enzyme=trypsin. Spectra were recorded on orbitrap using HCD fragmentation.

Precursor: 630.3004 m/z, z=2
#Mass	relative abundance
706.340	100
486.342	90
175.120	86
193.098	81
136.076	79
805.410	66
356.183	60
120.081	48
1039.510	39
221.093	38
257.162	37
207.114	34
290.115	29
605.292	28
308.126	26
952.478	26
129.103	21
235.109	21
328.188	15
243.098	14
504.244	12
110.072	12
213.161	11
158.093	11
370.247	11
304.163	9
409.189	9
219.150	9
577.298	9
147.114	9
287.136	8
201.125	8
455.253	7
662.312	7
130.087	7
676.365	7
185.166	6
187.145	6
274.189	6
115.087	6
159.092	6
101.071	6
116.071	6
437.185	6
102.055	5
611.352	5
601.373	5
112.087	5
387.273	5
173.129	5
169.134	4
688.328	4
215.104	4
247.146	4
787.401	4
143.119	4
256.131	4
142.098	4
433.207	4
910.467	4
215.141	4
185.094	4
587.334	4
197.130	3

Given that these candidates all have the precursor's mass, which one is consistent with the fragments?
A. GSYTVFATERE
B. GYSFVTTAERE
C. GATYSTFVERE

B.

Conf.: firm, 99%
Peak annotations: 706.34 -> y6, 193.10 -> a2, 136.08 -> imm Y, 805.41 -> y7, 120.08 -> imm F, 1039.51 -> y9, 221.09 -> b2, 207.11 -> SF-CO internal, 290.12 -> b3-H2O, 605.29 -> y5, 308.13 -> b3, 952.48 -> y8, 235.11 -> SF internal, 504.24 -> y4, 304.16 -> y2, 219.15 -> FV-CO internal, 287.14 -> y2-NH3, 201.13 -> VT internal, 437.19 -> b4-H2O, 102.06 -> imm E, 112.09 -> imm R-NH3, 173.13 -> VT-CO internal, 688.33 -> y6-H2O, 247.15 -> FV internal, 787.40 -> y7-H2O, 433.21 -> y3